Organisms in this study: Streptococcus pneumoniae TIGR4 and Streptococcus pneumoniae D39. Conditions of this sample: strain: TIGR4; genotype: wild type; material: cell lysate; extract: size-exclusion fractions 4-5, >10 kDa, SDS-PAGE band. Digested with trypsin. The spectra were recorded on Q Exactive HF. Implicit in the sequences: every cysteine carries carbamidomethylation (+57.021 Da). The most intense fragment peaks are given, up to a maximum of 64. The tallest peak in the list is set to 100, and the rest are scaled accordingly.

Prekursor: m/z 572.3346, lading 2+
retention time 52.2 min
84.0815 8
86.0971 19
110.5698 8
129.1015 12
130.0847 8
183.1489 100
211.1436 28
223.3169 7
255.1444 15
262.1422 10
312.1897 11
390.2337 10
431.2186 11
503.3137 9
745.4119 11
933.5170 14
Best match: PITSLEIKDK
How sure: 0.99
PTMs: none
Chemical formula: C51H90N12O17
Precursor mass error: -0.0 ppm
Bonds covered: 5 of 9
Organism: Streptococcus pneumoniae
Neutral mass: 1142.655 Da
Explained peaks: immonium K-NH3 at 84.0815, immonium L/I at 86.0971, y1-H2O at 129.1015, y1-NH3 at 130.0847, a2 at 183.1489, b2 at 211.1436, y2 at 262.1422, b3 at 312.1897, y3 at 390.2337, y4 at 503.3137, y8 at 933.5170